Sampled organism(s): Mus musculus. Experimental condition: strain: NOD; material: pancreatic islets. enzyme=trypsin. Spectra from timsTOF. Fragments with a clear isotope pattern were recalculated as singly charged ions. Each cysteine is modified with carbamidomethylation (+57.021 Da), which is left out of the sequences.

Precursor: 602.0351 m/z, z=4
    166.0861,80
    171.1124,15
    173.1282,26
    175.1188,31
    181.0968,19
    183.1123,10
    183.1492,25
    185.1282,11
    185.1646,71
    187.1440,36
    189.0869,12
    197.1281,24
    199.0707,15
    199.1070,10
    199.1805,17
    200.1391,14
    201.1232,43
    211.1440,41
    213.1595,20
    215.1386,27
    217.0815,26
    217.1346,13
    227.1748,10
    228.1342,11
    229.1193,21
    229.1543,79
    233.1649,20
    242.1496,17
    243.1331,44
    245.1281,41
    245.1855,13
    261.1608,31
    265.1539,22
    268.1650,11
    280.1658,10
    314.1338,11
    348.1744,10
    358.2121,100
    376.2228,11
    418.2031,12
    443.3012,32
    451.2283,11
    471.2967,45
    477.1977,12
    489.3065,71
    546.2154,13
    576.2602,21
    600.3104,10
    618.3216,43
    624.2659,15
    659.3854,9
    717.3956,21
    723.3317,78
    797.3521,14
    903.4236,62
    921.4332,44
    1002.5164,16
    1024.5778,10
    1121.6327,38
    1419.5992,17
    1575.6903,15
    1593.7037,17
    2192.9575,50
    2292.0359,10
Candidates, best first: no peptide assigned